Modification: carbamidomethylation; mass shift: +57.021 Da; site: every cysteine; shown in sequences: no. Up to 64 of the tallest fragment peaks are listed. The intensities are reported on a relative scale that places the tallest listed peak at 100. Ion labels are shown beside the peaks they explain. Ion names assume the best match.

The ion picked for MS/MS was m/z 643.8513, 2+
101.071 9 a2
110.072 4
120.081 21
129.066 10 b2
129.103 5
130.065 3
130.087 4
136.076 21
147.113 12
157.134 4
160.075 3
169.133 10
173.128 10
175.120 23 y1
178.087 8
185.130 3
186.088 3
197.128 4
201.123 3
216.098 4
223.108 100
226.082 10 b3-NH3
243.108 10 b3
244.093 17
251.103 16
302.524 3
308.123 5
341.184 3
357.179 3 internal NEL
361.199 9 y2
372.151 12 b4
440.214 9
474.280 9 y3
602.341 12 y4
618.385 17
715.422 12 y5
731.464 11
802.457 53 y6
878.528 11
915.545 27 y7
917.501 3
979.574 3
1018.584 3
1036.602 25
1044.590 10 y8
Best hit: GANELSIQLWR
Reliability: probable
PTMs: none; Chemical formula: C57H91N17O17; Backbone bonds with an ion: 9 of 10; Observed mass: 1285.688 Da; Order taken from the database: G1-A2

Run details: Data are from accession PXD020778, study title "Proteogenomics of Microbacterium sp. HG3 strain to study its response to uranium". The analysed material came from Microbacterium sp. Sample conditions: strain: HG3. Digested with trypsin. These spectra were measured on Q Exactive HF.